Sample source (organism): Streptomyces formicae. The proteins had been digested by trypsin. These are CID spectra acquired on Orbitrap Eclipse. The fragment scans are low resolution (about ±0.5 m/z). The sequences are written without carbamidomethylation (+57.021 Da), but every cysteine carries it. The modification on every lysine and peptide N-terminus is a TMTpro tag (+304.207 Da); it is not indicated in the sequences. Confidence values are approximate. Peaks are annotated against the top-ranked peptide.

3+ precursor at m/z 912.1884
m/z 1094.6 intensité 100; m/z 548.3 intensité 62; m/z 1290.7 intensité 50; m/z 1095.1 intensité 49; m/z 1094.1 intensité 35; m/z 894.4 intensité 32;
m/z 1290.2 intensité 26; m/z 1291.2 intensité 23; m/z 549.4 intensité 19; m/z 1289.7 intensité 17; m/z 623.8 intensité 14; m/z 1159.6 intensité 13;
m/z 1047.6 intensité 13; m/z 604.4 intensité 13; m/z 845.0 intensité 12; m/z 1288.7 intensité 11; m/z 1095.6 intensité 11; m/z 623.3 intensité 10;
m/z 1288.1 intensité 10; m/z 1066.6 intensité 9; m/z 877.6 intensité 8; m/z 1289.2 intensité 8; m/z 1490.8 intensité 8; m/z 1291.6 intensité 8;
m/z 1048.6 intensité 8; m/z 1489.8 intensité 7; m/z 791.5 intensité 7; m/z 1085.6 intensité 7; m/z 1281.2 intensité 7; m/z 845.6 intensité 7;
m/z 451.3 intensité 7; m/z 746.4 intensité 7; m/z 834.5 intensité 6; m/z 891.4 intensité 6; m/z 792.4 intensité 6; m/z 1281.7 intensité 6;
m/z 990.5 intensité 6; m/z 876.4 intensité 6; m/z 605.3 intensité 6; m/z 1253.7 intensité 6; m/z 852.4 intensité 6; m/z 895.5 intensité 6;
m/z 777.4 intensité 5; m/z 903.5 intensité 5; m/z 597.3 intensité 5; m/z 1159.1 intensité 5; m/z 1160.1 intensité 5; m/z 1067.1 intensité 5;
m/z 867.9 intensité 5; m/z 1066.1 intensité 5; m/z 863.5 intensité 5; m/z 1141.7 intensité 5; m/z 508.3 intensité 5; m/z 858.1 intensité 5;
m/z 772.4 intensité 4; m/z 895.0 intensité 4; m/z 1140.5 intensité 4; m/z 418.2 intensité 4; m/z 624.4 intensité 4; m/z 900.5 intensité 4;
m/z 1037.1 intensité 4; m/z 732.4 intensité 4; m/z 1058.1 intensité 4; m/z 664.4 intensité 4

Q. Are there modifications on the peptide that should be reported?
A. None.

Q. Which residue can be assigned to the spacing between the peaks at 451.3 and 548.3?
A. The residue matching the gap of 97.0 is proline (P), residue mass 97.1.

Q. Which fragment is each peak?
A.
418.2  b1
451.3  y1
548.3  y2
549.4  y2 13C
604.4  b3
605.3  b3 13C
623.8  y8(2+)
732.4  b4
845.6  b5
894.4  b14(2+)
1047.6  b7
1048.6  b7 13C
1066.1  y16(2+)
1094.6  b17(2+)
1159.6  y18(2+)
1489.8  b11
1490.8  b11 13C

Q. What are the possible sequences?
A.
1. IADQISDTILDALLREDPK | 99%

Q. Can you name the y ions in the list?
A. y1, y2, y8, y16 and y18.

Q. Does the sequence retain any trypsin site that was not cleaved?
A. Yes, 1: after R15.